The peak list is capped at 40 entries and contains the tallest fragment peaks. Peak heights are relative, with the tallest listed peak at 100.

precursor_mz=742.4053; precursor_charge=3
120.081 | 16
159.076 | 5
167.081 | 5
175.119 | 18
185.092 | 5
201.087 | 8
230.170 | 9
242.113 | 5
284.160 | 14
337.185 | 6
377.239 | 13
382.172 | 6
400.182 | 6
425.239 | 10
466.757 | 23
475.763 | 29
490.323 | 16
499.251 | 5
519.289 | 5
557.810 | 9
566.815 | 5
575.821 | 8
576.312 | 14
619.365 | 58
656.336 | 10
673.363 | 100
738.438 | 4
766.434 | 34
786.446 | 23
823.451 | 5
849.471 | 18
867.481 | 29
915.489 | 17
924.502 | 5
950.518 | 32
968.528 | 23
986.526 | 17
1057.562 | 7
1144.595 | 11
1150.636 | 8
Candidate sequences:
1) [TMT6plex]-FLEFTTLSAAELPGSSAVR (prob. 0.99)
Mods: a TMT 6/10/11-plex tag on the N-terminus | Formula: C98[13C]4H162N23[15N]O31 | Calculated monoisotopic mass: 2224.1942 Da | Explained intensity: 81% | Precursor neutral mass: 2224.194 Da
Fragment ions: 120.081 = immonium F, 159.076 = int SA, 175.119 = y1, 201.087 = int AE, 230.170 = intact tag, 242.113 = int PGS, 337.185 = y7++, 377.239 = b1, 400.182 = int PGSSA, 490.323 = b2, 499.251 = int PGSSAV, 519.289 = y5, 576.312 = y6, 619.365 = b3, 656.336 = y7-NH3, 673.363 = y7, 738.438 = a4, 766.434 = b4, 786.446 = y8, 849.471 = b5-H2O, 867.481 = b5, 915.489 = y9, 950.518 = b6-H2O, 968.528 = b6, 986.526 = y10, 1057.562 = y11, 1144.595 = y12, 1150.636 = b8-H2O

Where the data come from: Species sampled: Homo sapiens. Recorded for this sample: material: lung tissue; clinical group: never-smoker lung adenocarcinoma without EGFR or ALK alteration; extract: tryptic peptides, high-pH reversed-phase fraction, global proteome; fraction: 17. Proteins were cut into peptides with trypsin. How were the spectra acquired? On Q Exactive, using HCD.